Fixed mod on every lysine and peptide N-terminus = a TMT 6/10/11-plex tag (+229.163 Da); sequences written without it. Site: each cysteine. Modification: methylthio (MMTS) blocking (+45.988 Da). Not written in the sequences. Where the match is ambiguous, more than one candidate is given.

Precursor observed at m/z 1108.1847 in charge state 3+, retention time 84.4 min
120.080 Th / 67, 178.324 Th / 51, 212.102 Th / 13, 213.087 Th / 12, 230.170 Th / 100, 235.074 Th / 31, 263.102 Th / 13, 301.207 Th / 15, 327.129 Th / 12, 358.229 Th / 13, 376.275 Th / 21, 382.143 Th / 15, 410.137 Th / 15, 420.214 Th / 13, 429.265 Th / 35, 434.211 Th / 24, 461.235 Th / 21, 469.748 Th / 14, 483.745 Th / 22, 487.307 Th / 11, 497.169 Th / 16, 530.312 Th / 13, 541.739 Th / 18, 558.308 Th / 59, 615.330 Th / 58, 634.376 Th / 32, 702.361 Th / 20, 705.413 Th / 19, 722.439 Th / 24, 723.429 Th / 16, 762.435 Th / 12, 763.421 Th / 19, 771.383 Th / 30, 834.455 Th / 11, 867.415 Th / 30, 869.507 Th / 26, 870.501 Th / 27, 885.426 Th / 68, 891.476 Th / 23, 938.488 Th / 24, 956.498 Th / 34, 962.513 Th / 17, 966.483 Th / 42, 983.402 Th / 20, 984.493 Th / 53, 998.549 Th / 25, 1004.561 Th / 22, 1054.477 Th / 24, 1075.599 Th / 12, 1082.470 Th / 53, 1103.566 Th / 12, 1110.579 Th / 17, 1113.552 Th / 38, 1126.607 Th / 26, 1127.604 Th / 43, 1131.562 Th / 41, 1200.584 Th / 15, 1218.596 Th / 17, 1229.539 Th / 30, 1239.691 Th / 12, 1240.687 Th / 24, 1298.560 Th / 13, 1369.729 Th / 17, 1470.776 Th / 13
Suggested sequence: AGAEGSS[Phospho]NVFSM[Oxidation]FDQTQIQEFKEAF
Chance of being right: 0.95
PTMs: phosphorylation on S7 and oxidation on M12
Monoisotopic mass: 3321.5307 Da
Intensity explained: 57%
Backbone bonds with an ion: 11 of 24
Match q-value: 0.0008
Protein match: Myosin regulatory light chain 11 (Myl11, P97457)
Species: Mus musculus
Measured neutral mass: 3321.532 Da
Stretches of unproven order: S7-N8, S11-Q17, I18-F21, K22-F25
Ion assignments: 723.429 = y4 | 1240.687 = y8 | 301.207 = b1 | 358.229 = b2 | 429.265 = b3 | 558.308 = b4 | 615.330 = b5 | 702.361 = b6 | 983.402 = b8 | 1082.470 = b9 | 1229.539 = b10 | 705.413 = y4-H2O | 771.383 = b7-H3PO4 | 885.426 = b8-H3PO4 | 984.493 = b9-H3PO4 | 1131.562 = b10-H3PO4 | 1218.596 = b11-H3PO4 | 1298.560 = b11-H2O | 530.312 = a4 | 1054.477 = a9 | 235.074 = internal SM[Oxidation] | 263.102 = internal FD | 382.143 = internal FSM[Oxidation] | 410.137 = internal M[Oxidation]FD | 487.307 = internal KE | 497.169 = internal SM[Oxidation]FD | 634.376 = internal EFK | 762.435 = internal QEFK | 763.421 = internal EFKE | 120.080 = imm F | 230.170 = intact tag

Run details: Species of origin: Mus musculus. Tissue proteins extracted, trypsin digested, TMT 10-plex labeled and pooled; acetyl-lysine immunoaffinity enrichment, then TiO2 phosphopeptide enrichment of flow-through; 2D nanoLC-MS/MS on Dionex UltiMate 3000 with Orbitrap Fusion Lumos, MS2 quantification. Experimental condition: strain: C57BL/6J; material: quadriceps muscle; extract: TiO2 phosphopeptide enrichment (acetyl-lysine flow-through); sex: female; mixed groups: young, aged, aged + Corylin, pooled reference. Digestion protease: trypsin. Data were collected on Orbitrap Fusion Lumos.